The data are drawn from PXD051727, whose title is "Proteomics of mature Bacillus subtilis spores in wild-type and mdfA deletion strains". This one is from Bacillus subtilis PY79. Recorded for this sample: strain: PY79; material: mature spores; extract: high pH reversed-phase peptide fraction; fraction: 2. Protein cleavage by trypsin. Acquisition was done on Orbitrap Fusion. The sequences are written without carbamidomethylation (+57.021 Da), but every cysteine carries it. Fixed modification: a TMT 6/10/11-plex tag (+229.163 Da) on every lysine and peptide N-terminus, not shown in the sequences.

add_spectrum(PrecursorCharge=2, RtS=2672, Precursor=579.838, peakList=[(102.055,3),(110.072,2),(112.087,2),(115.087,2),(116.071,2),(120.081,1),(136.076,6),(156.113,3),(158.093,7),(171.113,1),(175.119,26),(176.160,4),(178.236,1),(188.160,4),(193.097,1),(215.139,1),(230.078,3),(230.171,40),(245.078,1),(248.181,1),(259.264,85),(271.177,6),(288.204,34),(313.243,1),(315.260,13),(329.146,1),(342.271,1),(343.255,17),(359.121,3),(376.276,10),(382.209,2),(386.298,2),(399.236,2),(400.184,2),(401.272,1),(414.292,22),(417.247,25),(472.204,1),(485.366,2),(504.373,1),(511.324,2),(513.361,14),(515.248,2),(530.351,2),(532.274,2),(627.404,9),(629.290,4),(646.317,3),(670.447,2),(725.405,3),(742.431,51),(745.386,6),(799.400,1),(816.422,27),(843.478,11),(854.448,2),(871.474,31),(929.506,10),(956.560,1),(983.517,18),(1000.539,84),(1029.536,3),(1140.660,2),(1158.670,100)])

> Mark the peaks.
102.06 [immonium E]; 112.09 [immonium R-NH3]; 158.09 [y1-NH3]; 171.11 [int(AV)]; 175.12 [y1]; 230.08 [int(ND)]; 230.17 [whole tag]; 245.08 [int(DE)]; 271.18 [y2-NH3]; 288.20 [y2]; 315.26 [a1]; 329.15 [int(VND)]; 343.26 [b1]; 359.12 [int(NDE)]; 386.30 [a2]; 399.24 [y3-H2O]; 400.18 [int(AVND)]; 414.29 [b2]; 417.25 [y3]; 472.20 [int(NDEL)]; 485.37 [a3]; 513.36 [b3]; 515.25 [y4-NH3]; 532.27 [y4]; 627.40 [b4]; 629.29 [y5-NH3]; 646.32 [y5]; 725.41 [b5-NH3]; 742.43 [b5]; 745.39 [y6]; 799.40 [y7-NH3]; 816.42 [y7]; 843.48 [a6]; 854.45 [b6-NH3]; 871.47 [b6]; 1158.67 [parent]

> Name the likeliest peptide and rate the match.
IAVNDELR
Match probability: 0.99

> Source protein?
Ribosomal RNA small subunit methyltransferase H (rsmH, Q07876), residues 211 to 218.